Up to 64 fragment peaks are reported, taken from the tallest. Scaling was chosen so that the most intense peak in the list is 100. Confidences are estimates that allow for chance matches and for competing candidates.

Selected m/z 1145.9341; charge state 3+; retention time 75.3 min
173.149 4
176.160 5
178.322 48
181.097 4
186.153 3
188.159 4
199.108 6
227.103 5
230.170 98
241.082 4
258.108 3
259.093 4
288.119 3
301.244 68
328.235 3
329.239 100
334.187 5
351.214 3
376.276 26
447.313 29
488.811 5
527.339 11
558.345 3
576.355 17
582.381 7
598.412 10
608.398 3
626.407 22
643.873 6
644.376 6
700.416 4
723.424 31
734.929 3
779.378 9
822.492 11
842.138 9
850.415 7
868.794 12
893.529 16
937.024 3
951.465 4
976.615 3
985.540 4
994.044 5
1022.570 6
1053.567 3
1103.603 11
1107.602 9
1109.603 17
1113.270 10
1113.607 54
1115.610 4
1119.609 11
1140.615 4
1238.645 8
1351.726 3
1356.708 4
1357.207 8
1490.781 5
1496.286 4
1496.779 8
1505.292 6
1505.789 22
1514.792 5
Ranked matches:
1) (+229.16)-VPTVPPRPGSS(+79.97)LSGSIENLESEAVFEAK(+229.16), tentative, 60%
2) (+229.16)-VPTVPPRPGS(+79.97)SLSGSIENLESEAVFEAK(+229.16), doubtful, 35%
The peaks do not settle the modification site.
Protein match: Striated muscle-specific serine/threonine-protein kinase (Speg, Q62407)
Position in protein: 2313-2340
Peak labels, assuming the first: internal PT-H2O at 181.097, internal PT at 199.108, intact tag at 230.170, internal SEA at 288.119, a1 at 301.244, b1 at 329.239, internal PPR at 351.214, y1 at 376.276, y2 at 447.313, b7^2+ at 488.811, b3 at 527.339, y3-H2O at 558.345, y3 at 576.355, a4 at 598.412, b4-H2O at 608.398, b4 at 626.407, b11-H3PO4^2+ at 643.873, b11-H3PO4^2+ isotope at 644.376, b12-H3PO4^2+ at 700.416, y4 at 723.424, y5 at 822.492, y6 at 893.529, b17-H3PO4^2+ at 937.024, b7 at 976.615, b18-H3PO4^2+ at 994.044, y7 at 1022.570, y8 at 1109.603, precursor-H3PO4^3+ at 1113.270, y9 at 1238.645, y10 at 1351.726, y24-H3PO4^2+ at 1356.708, y24-H3PO4^2+ isotope at 1357.207, y27-H3PO4^2+ at 1505.292

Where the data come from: The sample comes from Mus musculus. Digest: trypsin. These spectra were measured on Orbitrap Fusion Lumos.